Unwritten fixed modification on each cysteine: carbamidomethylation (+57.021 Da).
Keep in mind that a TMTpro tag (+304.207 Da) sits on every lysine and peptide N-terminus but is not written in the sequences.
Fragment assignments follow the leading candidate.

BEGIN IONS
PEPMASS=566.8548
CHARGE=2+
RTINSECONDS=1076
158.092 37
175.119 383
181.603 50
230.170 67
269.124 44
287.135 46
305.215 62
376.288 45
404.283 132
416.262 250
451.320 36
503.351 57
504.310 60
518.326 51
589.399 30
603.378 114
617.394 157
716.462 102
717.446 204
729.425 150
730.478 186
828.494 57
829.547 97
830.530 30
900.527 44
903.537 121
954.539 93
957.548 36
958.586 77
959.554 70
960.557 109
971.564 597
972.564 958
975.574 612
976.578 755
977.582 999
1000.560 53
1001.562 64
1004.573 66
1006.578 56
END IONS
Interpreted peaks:
  175.119 y1 +R
  729.425 y7
  404.283 b1 +V
  518.326 b3 +GG
  617.394 b4 +V
  730.478 b5 +L
  829.547 b6 +V
  958.586 b7 +E
  158.092 y1-NH3
  287.135 y2-NH3
  376.288 a1
  589.399 a4
  305.215 intact tag
Best match: VGGVLVER
Conf.: confident, 99%
Formula: C44[13C]7H90N12[15N]2O14
Theoretical neutral mass: 1131.6936 Da
Cleavage: one end was not made by the enzyme

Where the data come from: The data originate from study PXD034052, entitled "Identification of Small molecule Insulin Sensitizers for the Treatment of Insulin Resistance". The biological source of the sample is Mus musculus. The sample: multiplex: pooled TMTpro-16plex channels of mixed experimental conditions. Protein cleavage by trypsin. Measured on Orbitrap Eclipse (HCD).